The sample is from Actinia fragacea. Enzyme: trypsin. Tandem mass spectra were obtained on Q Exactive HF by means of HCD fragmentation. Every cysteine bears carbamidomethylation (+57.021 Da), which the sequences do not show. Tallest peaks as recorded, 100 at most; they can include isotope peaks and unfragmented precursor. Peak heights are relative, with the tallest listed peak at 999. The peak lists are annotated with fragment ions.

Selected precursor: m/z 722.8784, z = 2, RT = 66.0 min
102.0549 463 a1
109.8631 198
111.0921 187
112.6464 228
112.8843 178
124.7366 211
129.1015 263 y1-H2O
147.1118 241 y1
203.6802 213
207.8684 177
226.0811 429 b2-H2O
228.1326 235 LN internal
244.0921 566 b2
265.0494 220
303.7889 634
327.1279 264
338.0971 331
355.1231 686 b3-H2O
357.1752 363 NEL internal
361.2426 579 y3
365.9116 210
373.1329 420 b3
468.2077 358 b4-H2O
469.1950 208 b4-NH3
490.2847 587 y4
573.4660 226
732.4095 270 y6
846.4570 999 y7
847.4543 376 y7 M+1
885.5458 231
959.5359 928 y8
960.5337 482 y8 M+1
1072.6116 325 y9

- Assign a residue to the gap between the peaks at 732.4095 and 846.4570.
  The separation is 114.0475, consistent with asparagine (N) at residue mass 114.0429.

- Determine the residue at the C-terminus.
  Lysine (K).

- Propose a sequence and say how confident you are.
  ENELLNEIETLK
Assignment confidence: 0.99

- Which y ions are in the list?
  y1, y3, y4, y6, y7, y8 and y9.